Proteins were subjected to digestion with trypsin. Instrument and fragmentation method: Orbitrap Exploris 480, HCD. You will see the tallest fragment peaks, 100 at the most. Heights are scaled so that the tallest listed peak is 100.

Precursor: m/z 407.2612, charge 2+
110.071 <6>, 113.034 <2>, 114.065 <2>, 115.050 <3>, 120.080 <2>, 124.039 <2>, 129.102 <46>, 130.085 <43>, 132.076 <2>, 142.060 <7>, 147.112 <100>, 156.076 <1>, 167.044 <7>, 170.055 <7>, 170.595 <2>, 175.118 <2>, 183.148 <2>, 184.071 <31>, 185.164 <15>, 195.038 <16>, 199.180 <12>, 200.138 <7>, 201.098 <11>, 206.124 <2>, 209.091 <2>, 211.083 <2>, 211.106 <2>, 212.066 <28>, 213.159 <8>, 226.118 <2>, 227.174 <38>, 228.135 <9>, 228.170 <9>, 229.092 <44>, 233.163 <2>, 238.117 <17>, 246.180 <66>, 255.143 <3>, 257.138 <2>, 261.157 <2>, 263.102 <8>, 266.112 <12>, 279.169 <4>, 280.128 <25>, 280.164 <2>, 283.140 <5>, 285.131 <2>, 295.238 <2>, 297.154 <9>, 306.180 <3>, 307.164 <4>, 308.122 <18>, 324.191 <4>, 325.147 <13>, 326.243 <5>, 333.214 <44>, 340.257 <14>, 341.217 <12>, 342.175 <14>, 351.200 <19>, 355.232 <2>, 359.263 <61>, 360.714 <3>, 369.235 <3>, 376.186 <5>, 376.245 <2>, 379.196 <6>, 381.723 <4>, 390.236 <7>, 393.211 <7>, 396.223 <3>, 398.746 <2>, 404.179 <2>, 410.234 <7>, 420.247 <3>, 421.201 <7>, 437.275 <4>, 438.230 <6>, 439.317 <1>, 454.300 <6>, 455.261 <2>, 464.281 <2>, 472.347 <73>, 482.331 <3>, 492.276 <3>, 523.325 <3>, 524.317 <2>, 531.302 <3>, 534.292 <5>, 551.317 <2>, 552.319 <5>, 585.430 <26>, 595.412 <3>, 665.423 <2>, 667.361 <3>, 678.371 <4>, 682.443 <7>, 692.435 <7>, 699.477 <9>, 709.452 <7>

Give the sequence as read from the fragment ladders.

The precursor, m/z 407.2612 with charge state 2+, has neutral mass 812.508 Da.

In the y series, reading runs from the C-terminus and begins at water plus a proton (19.018):
y1 147.112: +128.094 = K
y2 246.180: +99.068 = V
y3 359.263: +113.083 = L/I
y4 472.347: +113.084 = L/I
y5 585.430: +113.083 = L/I
y6 699.477: +114.047 = N
MH+ exceeds the last y ion by 114.04, corresponding to N

b series, read from the N-terminus, beginning at a proton (1.007):
b2 229.092: +228.085 = a gap, perhaps M + P, or N + N
b3 342.175: +113.083 = L/I
b4 455.261: +113.086 = L/I
From the end of the b ladder to the whole peptide (MH+, less water): 340.24 = residues left unassigned

It matches NNILLVK, which is 812.512 Da by calculation. Caveat: nothing in these steps tells L from I.

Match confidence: 0.99
Peak annotations: {"129.10": "y1-H2O", "130.09": "y1-NH3", "147.11": "y1", "185.16": "int(LV-CO)", "199.18": "int(IL-CO)", "200.14": "int(NI-CO)", "201.10": "a2", "211.08": "b2-H2O", "212.07": "b2-NH3", "213.16": "int(LV)", "227.17": "int(IL)", "228.14": "int(NI)", "228.17": "y2-H2O", "229.09": "b2", "246.18": "y2", "325.15": "b3-NH3", "326.24": "int(LLV)", "340.26": "int(ILL)", "341.22": "int(NIL)", "342.18": "b3", "359.26": "y3", "398.75": "precursor-NH3²⁺", "438.23": "b4-NH3", "454.30": "int(NILL)", "455.26": "b4", "472.35": "y4", "551.32": "b5-NH3", "585.43": "y5", "682.44": "y6-NH3", "699.48": "y6"}